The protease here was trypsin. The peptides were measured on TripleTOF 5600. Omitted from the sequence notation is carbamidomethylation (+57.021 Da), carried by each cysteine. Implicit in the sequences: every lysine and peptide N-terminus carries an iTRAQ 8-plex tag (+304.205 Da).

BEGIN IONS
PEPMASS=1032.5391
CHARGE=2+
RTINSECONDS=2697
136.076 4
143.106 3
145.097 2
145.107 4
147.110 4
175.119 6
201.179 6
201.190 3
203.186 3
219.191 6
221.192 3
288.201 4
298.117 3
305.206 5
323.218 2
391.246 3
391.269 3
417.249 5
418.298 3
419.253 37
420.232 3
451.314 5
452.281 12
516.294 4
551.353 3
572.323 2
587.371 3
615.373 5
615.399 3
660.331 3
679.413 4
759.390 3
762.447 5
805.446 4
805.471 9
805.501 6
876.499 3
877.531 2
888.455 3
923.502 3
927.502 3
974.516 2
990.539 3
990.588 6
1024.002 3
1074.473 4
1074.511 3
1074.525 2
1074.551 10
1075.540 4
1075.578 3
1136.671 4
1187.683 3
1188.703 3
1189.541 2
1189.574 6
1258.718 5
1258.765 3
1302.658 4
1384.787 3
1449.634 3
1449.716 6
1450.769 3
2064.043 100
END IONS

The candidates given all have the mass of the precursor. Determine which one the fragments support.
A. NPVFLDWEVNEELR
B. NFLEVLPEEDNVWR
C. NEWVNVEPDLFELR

A. Compare the matched b and y ions: 14 for A, 3 for B and 4 for C.

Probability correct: 99%
What each peak is: 175.119: y1, 288.201: y2, 417.249: y3, 419.253: b1, 587.371: a3, 615.373: b3, 660.331: y5, 759.390: y6, 762.447: b4, 888.455: y7, 990.539: b6, 1074.525: y8, 1189.541: y9, 1302.658: y10, 1449.716: y11